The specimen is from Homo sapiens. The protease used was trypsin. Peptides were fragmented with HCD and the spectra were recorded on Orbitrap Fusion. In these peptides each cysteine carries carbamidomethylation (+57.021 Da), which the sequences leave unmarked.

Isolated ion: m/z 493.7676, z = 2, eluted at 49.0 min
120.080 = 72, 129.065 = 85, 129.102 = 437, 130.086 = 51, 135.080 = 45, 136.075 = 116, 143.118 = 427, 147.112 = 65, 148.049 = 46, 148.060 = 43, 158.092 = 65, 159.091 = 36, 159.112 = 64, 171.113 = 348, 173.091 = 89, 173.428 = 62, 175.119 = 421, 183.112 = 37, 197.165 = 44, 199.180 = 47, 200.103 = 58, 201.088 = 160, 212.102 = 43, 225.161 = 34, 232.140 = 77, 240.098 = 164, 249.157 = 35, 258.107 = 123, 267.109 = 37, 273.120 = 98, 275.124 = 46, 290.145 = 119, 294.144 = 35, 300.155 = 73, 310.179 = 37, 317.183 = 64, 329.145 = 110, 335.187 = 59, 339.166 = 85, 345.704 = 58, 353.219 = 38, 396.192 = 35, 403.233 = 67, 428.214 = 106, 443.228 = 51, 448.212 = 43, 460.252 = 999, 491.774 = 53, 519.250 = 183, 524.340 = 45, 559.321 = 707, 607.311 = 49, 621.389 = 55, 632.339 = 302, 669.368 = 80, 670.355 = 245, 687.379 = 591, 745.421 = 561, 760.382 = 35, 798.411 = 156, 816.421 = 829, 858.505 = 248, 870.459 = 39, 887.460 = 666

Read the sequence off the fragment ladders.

Precursor: m/z 493.7676; charge: 2+; neutral mass: 985.521 Da.

y series, read from the C-terminus, starting from water plus a proton (19.018):
y1 175.119: +156.101 = R
y2 290.145: +115.026 = D
y3 403.233: +113.088 = L/I
y4 460.252: +57.019 = G
y5 559.321: +99.069 = V
y6 687.379: +128.058 = Q
y7 816.421: +129.042 = E
y8 887.460: +71.039 = A
From the final y ion to the whole peptide (MH+): 99.07 = V

b series, reading in from the N-terminus, initial value a proton (1.007):
b2 171.113: +170.106 = a gap that may be A + V, or G + L/I (this step gives no order)
b3 300.155: +129.042 = E
b4 428.214: +128.059 = Q

The assignment is VAEQVGIDR, and calculation gives its mass as 985.519 Da. Note that the steps do not separate L from I.

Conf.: high
Peaks accounted for:
mz,ion
143.118,a(2)
158.092,y(1)-NH3
171.113,b(2)
173.091,int(AE-CO)
175.119,y(1)
201.088,int(AE)
240.098,int(EQ-H2O)
258.107,int(EQ)
273.120,y(2)-NH3
290.145,y(2)
300.155,b(3)
329.145,int(AEQ)
335.187,y(6)-H2O^2+
403.233,y(3)
428.214,b(4)
443.228,y(4)-NH3
460.252,y(4)
559.321,y(5)
669.368,y(6)-H2O
670.355,y(6)-NH3
687.379,y(6)
798.411,y(7)-H2O
816.421,y(7)
887.460,y(8)